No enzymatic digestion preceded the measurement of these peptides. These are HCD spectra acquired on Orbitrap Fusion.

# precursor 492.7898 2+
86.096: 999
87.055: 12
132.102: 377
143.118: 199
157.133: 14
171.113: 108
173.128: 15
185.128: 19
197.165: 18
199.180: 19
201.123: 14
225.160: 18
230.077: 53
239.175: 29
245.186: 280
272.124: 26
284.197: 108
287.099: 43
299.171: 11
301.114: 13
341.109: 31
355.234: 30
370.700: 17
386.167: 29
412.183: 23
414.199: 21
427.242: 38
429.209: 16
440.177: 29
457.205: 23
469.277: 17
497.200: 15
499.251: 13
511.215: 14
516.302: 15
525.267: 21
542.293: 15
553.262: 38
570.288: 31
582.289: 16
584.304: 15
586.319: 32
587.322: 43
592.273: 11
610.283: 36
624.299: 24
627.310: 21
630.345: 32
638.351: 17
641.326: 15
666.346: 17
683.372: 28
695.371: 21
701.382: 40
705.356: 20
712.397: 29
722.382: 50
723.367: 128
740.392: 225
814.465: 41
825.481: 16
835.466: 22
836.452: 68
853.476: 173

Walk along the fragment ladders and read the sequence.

Precursor neutral mass is 983.565 Da (m/z 492.7898, charge state 2+).

With water plus a proton (19.018) as the starting point, the y ladder from the C-terminus reads:
y1 132.102: +113.084 = L/I
y2 245.186: +113.084 = L/I
y? 516.302: +271.116 = a gap (could be D + R, in either order)
y? 630.345: +114.043 = N
y? 701.382: +71.037 = A
y? 814.465: +113.083 = L/I
From the last y ion to the whole peptide (MH+): 170.11 = a gap (could be A + V, or G + L/I, in either order)

Reading the b ions from the N-terminus, with a proton (1.007) as the start:
b2 171.113: +170.106 = a gap (could be A + V, or G + L/I, in either order)
b3 284.197: +113.084 = L/I
b4 355.234: +71.037 = A
b5 469.277: +114.043 = N
b6 584.304: +115.027 = D
b7 641.326: +57.022 = G
b8 740.392: +99.066 = V
b9 853.476: +113.084 = L/I
Delta mass, final b ion to full peptide (MH+ minus water): 113.09 = L/I

So far the sequence reads {170.106}LANDGVLL, with masses in place of the unread parts. Any L could be I.

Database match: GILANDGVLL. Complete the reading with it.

170.106: GI, 170.106 by calculation
The peptide's calculated mass is 983.565 Da.

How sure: 0.99
Assigned peaks:
86.10,immonium L/I
87.06,immonium N
132.10,y1
143.12,a2
157.13,int. LA-CO
171.11,b2
185.13,int. LA
230.08,int. ND
245.19,y2
272.12,int. DGV
284.20,b3
287.10,int. NDG
299.17,int. LAN
301.11,int. AND
355.23,b4
386.17,int. NDGV
414.20,int. LAND
469.28,b5
516.30,y5
584.30,b6
624.30,b7-NH3
630.35,y6
641.33,b7
683.37,y7-H2O
701.38,y7
712.40,a8
722.38,b8-H2O
723.37,b8-NH3
740.39,b8
814.47,y8
825.48,a9
835.47,b9-H2O
836.45,b9-NH3
853.48,b9